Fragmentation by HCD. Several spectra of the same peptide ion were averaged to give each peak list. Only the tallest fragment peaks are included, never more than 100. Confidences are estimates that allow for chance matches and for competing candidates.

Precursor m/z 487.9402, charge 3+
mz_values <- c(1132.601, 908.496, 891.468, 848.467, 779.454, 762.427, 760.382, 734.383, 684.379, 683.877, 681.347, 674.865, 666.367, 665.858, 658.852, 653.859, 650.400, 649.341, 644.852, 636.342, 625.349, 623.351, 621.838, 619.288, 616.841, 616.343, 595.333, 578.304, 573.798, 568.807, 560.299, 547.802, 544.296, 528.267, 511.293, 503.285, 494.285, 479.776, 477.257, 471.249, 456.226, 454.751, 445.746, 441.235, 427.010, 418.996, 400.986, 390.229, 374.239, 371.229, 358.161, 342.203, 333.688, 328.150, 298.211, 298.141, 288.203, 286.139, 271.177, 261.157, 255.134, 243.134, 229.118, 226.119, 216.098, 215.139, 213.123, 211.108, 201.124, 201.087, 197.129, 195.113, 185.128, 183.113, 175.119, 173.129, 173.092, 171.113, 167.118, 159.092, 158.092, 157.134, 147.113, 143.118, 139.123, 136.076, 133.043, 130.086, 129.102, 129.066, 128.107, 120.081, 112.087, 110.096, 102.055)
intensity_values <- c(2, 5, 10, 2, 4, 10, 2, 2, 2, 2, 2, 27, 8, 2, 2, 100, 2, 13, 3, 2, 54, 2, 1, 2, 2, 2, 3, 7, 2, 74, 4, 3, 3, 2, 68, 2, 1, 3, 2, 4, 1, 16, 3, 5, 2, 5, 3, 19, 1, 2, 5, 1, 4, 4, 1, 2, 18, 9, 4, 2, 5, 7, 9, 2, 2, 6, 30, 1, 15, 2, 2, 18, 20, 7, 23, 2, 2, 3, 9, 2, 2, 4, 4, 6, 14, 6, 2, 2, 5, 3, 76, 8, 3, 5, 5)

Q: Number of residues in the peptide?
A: Residues: 12.

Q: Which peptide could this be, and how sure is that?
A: (ac)-LGLDIEIATYRR
Reliability: 99%

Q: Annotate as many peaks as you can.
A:
- y(1), 175.12
- y(3), 494.29
- y(4), 595.33
- y(5), 666.37
- y(5)(2+), 333.69
- y(6), 779.45
- y(6)(2+), 390.23
- y(7), 908.50
- y(7)(2+), 454.75
- y(8)(2+), 511.29
- y(9)(2+), 568.81
- y(10)(2+), 625.35
- y(11)(2+), 653.86
- b(2), 213.12
- b(4), 441.24
- y(1)-17, 158.09
- y(3)-17, 477.26
- y(4)-17, 578.30
- y(5)-17, 649.34
- y(6)-17, 762.43
- y(7)-17, 891.47
- y(7)-18(2+), 445.75
- y(9)-17(2+), 560.30
- y(10)-18(2+), 616.34
- y(10)-17(2+), 616.84
- y(11)-18(2+), 644.85
- b(2)-18, 195.11
- a(1), 128.11
- a(2), 185.13
- a(3), 298.21
- int(GL-28), 143.12
- int(GL), 171.11
- int(AT), 173.09
- int(LD-28), 201.12
- int(IE-28), 215.14
- int(LD), 229.12
- int(IE), 243.13
- int(GLD), 286.14
- int(LDI), 342.20
- int(DIE), 358.16
- int(LDIE), 471.25
- imm. E, 102.06
- imm. R-17, 112.09
- imm. Y, 136.08

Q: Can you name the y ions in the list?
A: y1, y3, y4, y5, y6, y7, y8, y9, y10 and y11.

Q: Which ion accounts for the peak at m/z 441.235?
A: m/z 441.235 is due to b(4), that is, the first 4 residues (LGLD), charge 1+.

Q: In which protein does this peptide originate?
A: Keratin, type II cuticular Hb2 (KRT82, Q9NSB4), residues 411 to 422; it is shared, with other genes numbering 5.